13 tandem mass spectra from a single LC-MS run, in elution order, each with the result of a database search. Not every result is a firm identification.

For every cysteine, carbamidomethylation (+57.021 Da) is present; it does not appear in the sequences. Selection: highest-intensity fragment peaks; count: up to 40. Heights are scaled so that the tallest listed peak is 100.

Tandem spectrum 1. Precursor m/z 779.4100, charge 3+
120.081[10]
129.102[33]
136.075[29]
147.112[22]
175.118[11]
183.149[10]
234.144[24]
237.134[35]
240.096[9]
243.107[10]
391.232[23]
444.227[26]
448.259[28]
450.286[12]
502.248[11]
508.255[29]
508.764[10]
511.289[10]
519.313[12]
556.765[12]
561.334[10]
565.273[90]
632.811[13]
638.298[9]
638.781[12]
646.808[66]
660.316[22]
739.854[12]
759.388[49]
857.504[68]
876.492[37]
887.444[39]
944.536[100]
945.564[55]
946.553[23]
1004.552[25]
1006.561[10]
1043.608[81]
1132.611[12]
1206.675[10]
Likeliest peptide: VHQHSAVQQNYVSPLQATISK via the M+1 peak (very likely)
Modified residues: none
Explained peaks: y1 +K = 147.112, y2 +S = 234.144, y5 +ATI = 519.313, y8 +PLQ = 857.504, y9 +S = 944.536, y10 +V = 1043.608, y11 +Y = 1206.675, b2 +VH = 237.134, b4 +QH = 502.248, b6 +SA = 660.316, b7 +V = 759.388, b8 +Q = 887.444, b8++ = 444.227, b9++ +Q = 508.255, b10++ +N = 565.273, b11++ +Y = 646.808, b13++ +VS = 739.854, y1-H2O = 129.102, b10-NH3++ = 556.765, b11-NH3++ = 638.298, internal QN = 243.107, internal PLQAT = 511.289, imm. Y = 136.075

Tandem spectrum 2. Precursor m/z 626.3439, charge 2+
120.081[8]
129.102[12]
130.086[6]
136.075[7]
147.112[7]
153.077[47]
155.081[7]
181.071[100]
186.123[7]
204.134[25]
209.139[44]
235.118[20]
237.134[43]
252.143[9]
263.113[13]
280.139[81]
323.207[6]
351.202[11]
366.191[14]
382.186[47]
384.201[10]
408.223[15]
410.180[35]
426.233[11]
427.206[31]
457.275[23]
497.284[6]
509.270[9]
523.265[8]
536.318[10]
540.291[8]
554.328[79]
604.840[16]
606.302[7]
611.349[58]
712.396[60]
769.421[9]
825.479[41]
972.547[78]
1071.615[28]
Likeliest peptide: (carb)-HVFLTGPPGVGK (near certain)
Modified residues: carbamylation on the N-terminus
Error: -3.1 ppm
Explained peaks: y1 +K = 147.112, y2 +G = 204.134, y5 +PGV = 457.275, y6 +P = 554.328, y7 +G = 611.349, y8 +T = 712.396, y9 +L = 825.479, y10 +F = 972.547, y11 +V = 1071.615, b1 +(carb)-H = 181.071, b2 +V = 280.139, b3 +F = 427.206, b4 +L = 540.291, y1-H2O = 129.102, y1-NH3 = 130.086, y2-H2O = 186.123, a1 = 153.077, a2 = 252.143, internal GP = 155.081, internal PPGV = 351.202, internal PPGVG = 408.223, imm. F = 120.081

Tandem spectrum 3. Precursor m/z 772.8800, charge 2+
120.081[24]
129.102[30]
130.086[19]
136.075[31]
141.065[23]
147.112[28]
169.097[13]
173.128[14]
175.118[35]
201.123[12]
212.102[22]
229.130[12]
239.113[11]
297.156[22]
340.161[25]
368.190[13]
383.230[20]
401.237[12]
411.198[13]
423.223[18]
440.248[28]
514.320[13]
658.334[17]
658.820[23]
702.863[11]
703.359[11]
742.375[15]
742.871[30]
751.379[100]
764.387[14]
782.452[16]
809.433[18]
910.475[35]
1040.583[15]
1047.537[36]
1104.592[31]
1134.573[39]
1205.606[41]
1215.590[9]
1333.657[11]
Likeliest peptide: (carb)-PAQASHTNYLLMR (near certain)
Modified residues: carbamylation on the N-terminus
Error: -7.2 ppm
Explained peaks: y1 +R = 175.118, y6 = 809.433, y7 +T = 910.475, y8 +H = 1047.537, y9 +S = 1134.573, y10 +A = 1205.606, y11 +Q = 1333.657, y12++ +A = 702.863, b1 +(carb)-P = 141.065, b2 +A = 212.102, b3 +Q = 340.161, b4 +A = 411.198, y11-H2O++ = 658.334, y11-NH3++ = 658.820, internal HT = 239.113, imm. Y = 136.075, y12++ M+1 = 703.359

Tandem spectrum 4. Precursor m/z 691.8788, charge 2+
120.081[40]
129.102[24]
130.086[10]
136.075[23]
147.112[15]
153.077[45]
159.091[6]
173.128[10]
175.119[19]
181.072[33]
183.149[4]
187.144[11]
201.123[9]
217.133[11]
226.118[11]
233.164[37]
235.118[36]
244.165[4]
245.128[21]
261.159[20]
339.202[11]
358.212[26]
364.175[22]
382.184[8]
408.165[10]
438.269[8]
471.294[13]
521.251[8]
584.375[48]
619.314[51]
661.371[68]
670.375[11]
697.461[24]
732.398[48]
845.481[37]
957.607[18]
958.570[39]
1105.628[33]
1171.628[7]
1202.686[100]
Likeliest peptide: (carb)-HPFLLLGTTANR (near certain)
Modified residues: carbamylation on the N-terminus
Error: -2.6 ppm
Explained peaks: y1 +R = 175.119, y6 = 619.314, y7 +L = 732.398, y8 +L = 845.481, y9 +L = 958.570, y10 +F = 1105.628, y11 +P = 1202.686, b1 +(carb)-H = 181.072, a1 = 153.077, internal PF-CO = 217.133, internal FL-CO = 233.164, internal PF = 245.128, internal FL = 261.159, internal PFL = 358.212, internal PFLL = 471.294, internal PFLLL = 584.375, imm. F = 120.081

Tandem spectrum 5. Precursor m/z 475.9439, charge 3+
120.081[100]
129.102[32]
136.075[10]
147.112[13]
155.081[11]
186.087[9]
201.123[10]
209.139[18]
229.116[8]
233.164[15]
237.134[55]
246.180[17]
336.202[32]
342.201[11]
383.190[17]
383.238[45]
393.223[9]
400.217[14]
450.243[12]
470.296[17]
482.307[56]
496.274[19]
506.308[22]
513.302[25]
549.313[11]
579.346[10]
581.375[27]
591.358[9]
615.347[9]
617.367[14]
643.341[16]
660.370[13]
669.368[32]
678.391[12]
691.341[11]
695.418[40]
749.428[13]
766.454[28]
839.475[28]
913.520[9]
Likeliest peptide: (carb)-KLDLFANVVHVK (near certain)
Modified residues: carbamylation on the N-terminus
Error: -2.9 ppm
Explained peaks: y1 +K = 147.112, y2 +V = 246.180, y3 +H = 383.238, y4 +V = 482.307, y5 +V = 581.375, y6 +N = 695.418, y7 +A = 766.454, y8 +F = 913.520, b3 +(carb)-KLD = 400.217, b4 +L = 513.302, b5 +F = 660.370, y1-H2O = 129.102, y6-NH3 = 678.391, y7-NH3 = 749.428, b3-NH3 = 383.190, b4-NH3 = 496.274, b5-NH3 = 643.341, internal AN = 186.087, internal LD-CO = 201.123, internal VH-CO = 209.139, internal LD = 229.116, internal VH = 237.134, internal VVH = 336.202, internal LDL = 342.201, internal NVVH = 450.243, imm. F = 120.081

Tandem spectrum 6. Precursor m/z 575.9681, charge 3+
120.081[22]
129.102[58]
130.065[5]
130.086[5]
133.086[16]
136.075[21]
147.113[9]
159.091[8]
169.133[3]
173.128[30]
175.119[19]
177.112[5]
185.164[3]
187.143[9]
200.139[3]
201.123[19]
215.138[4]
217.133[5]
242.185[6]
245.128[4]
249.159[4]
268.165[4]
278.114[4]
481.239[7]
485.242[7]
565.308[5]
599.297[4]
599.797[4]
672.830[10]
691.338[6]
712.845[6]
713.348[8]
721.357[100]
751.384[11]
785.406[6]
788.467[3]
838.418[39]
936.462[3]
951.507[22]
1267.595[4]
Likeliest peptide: (carb)-LKPFIDREWWHR (near certain)
Modified residues: carbamylation on the N-terminus
Error: -4.3 ppm
Explained peaks: y1 +R = 175.119, y6++ = 485.242, y8++ +ID = 599.297, y9++ +F = 672.830, y10++ +P = 721.357, y10+++ = 481.239, y11++ +K = 785.406, y10-NH3++ = 712.845, b2-NH3 = 268.165, a1 = 129.102, internal PF-CO = 217.133, internal PF = 245.128, imm. F = 120.081, imm. W = 159.091, y8++ M+1 = 599.797, y10-NH3++ M+1 = 713.348

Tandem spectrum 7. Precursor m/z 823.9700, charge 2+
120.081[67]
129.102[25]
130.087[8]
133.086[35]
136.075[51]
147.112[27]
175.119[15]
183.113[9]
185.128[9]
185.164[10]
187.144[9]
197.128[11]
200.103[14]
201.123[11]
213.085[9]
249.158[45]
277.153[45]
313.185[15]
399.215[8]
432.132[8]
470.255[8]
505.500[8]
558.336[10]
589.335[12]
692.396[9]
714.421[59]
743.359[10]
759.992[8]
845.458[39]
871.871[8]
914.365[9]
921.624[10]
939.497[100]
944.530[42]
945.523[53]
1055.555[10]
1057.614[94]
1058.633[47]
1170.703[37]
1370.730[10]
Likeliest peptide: YLAQIIVMGVQVVGR via the M+1 peak (very likely)
Modified residues: none
Explained peaks: y1 +R = 175.119, y5 = 558.336, y7 +GV = 714.421, y8 +M = 845.458, y9 +V = 944.530, y10 +I = 1057.614, y11 +I = 1170.703, b2 +YL = 277.153, b5 +AQI = 589.335, a2 = 249.158, internal LA = 185.128, internal AQ = 200.103, internal LAQ = 313.185, imm. Y = 136.075

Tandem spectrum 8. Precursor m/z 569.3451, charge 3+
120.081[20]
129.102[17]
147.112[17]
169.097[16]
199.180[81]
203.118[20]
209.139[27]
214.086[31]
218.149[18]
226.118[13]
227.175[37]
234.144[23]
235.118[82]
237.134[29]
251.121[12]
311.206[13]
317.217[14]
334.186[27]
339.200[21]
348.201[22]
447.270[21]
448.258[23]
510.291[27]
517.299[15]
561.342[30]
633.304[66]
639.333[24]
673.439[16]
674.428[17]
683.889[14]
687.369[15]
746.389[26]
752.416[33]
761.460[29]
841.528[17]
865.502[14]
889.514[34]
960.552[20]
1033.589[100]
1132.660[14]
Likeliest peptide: LILPHVPAILQ(deam)YLSK (near certain)
Modified residues: deamidation on Q11
Error: -2.6 ppm
Explained peaks: y1 +K = 147.112, y2 +S = 234.144, y4 +YL = 510.291, y5 +Q(deam) = 639.333, y6 +L = 752.416, y7 +I = 865.502, y9 +PA = 1033.589, y9++ = 517.299, y10 +V = 1132.660, y12++ +PH = 683.889, b2 +LI = 227.175, b6 = 673.439, b8 +PA = 841.528, y1-H2O = 129.102, a2 = 199.180, internal PHV = 334.186, internal LPH = 348.201, internal LPHV = 447.270, internal PAILQ(deam)Y = 687.369
Likely co-fragmented peptide: FM(ox)PAGLIAGASLLMVAK (3+, m/z 569.32): y2 = 218.149, y3 = 317.217, y4 = 448.258, y5 = 561.342, b6 = 633.304, y6 = 674.428, b7 = 746.389, y7 = 761.460, y9 = 889.514, y10 = 960.552

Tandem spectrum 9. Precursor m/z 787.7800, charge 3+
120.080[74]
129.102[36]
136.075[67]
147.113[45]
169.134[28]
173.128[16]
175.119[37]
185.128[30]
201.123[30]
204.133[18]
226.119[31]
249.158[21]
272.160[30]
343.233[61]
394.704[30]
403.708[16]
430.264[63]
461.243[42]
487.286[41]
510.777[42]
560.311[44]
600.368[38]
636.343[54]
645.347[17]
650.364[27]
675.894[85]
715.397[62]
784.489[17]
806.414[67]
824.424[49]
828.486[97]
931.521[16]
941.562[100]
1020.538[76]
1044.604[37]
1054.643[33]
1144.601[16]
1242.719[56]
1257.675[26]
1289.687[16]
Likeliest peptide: HQLASISSPVVTSLLIN(deam)LGSPVK (near certain)
Modified residues: deamidation on N17
Error: -5.6 ppm
Explained peaks: y1 +K = 147.113, y3 +PV = 343.233, y4 +S = 430.264, y5 +G = 487.286, y6 +L = 600.368, y7 +N(deam) = 715.397, y8 +I = 828.486, y9 +L = 941.562, y10 +L = 1054.643, y12 +TS = 1242.719, b6 = 650.364, b8 +SS = 824.424, b9++ +P = 461.243, b10 +V = 1020.538, b10++ = 510.777, b11++ +V = 560.311, y1-H2O = 129.102, b8-H2O = 806.414, b8-H2O++ = 403.708, b13-H2O = 1289.687, b13-H2O++ = 645.347, internal SI-CO = 173.128, internal LA = 185.128, internal SI = 201.123, internal LAS = 272.160

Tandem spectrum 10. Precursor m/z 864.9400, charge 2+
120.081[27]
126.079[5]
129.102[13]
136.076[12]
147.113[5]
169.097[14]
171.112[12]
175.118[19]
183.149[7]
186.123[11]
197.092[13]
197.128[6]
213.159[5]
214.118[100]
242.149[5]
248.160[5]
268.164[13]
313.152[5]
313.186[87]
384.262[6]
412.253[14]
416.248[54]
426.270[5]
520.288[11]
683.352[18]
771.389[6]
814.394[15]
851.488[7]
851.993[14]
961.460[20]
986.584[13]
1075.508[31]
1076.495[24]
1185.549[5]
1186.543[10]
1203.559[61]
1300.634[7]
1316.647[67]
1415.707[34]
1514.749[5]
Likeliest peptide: VNVVLQNFMYTMLR via the M+1 peak (very likely)
Modified residues: none
Explained peaks: y1 +R = 175.118, y4 +TML = 520.288, y5 +Y = 683.352, y6 +M = 814.394, y7 +F = 961.460, y8 +N = 1075.508, y9 +Q = 1203.559, y10 +L = 1316.647, y11 +V = 1415.707, b2 +VN = 214.118, b3 +V = 313.186, b4 +V = 412.253, y9-H2O = 1185.549, y9-NH3 = 1186.543, b2-NH3 = 197.092, a2 = 186.123, a4 = 384.262, internal VL = 213.159, internal LQ = 242.149, internal NVVL = 426.270, imm. F = 120.081, imm. Y = 136.076

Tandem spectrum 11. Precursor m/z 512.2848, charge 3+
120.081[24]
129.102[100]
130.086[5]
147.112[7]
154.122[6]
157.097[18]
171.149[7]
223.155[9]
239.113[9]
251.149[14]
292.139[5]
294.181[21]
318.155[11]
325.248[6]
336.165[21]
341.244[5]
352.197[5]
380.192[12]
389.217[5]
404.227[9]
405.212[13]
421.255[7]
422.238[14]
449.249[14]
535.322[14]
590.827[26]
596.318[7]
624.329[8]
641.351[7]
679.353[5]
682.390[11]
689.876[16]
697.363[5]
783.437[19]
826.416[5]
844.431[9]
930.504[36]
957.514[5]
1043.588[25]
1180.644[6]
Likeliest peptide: (carb)-IPTHLFTFIQFK (near certain)
Modified residues: carbamylation on the N-terminus
Error: -1.2 ppm
Explained peaks: y1 +K = 147.112, y2 +F = 294.181, y3 +Q = 422.238, y4 +I = 535.322, y5 +F = 682.390, y6 +T = 783.437, y7 +F = 930.504, y8 +L = 1043.588, y9 +H = 1180.644, y9++ = 590.827, y10++ +T = 641.351, y11++ +P = 689.876, b1 +(carb)-I = 157.097, y1-NH3 = 130.086, y3-H2O = 404.227, y3-NH3 = 405.212, a1 = 129.102, internal HL-CO = 223.155, internal TH = 239.113, internal HL = 251.149, internal PTH-H2O = 318.155, internal PTH = 336.165, internal THL = 352.197, internal FIQ = 389.217, internal PTHL = 449.249, internal PTHLF = 596.318, internal PTHLFT = 697.363, imm. F = 120.081

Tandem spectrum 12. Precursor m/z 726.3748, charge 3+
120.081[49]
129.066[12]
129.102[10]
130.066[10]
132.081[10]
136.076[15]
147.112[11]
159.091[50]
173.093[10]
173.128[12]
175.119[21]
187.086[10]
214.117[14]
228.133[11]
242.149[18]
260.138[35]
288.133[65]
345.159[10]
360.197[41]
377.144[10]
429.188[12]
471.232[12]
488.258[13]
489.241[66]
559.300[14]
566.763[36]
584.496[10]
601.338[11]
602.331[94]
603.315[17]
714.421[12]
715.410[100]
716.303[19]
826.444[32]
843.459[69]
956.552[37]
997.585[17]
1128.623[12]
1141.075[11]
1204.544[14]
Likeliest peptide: TWWNQFSVTALQLLQ(deam)ANR (very likely)
Modified residues: deamidation on Q15
Error: -1.8 ppm
Explained peaks: y1 +R = 175.119, y3 +AN = 360.197, y4 +Q(deam) = 489.241, y5 +L = 602.331, y6 +L = 715.410, y7 +Q = 843.459, y8 +L = 956.552, y10 +TA = 1128.623, b2 +TW = 288.133, b5 +WNQ = 716.303, y4-H2O = 471.232, y7-NH3 = 826.444, b10-NH3 = 1204.544, a2 = 260.138, internal TA = 173.093, internal LQ = 242.149, internal WNQ = 429.188, imm. F = 120.081, imm. W = 159.091

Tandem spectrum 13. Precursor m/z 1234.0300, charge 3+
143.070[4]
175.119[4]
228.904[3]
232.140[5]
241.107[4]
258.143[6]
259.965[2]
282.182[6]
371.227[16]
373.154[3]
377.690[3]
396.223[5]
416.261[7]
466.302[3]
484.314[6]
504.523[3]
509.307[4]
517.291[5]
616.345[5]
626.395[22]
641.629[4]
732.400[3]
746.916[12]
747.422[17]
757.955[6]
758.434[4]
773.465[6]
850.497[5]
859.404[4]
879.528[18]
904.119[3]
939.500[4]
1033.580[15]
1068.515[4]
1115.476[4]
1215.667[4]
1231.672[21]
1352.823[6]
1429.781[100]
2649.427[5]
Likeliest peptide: ISGLLPQGLPGSIPLALALSNSGLPTPTPYFPILAGR via the M+1 peak (likely); else ISGLLPQGLPGSIPLALALSN(deam)SGLPTPTPYFPILAGR (long shot)
Explained peaks for the first candidate: y1 +R = 175.119, y2 +G = 232.140, y4 +LA = 416.261, y6 +PI = 626.395, y7 +F = 773.465, y9 +PY = 1033.580, y9++ = 517.291, y11 +PT = 1231.672, y11++ = 616.345, y13 +PT = 1429.781, b3 +ISG = 258.143, b4 +L = 371.227, b5 +L = 484.314, b9 = 879.528, y26-NH3 = 2649.427, b5-H2O = 466.302, internal PLA = 282.182, internal LPQG = 396.223

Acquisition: Derived from Homo sapiens. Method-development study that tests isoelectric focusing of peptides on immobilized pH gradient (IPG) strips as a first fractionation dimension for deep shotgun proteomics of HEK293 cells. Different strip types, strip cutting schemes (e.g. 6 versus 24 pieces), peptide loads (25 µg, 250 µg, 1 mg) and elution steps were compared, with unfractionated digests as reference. Recorded for this sample: run type: fraction series; strain: HEK293; material: cells; dose: 1 mg peptide; fraction: 06. Protease: trypsin. Fragment ions were generated by HCD.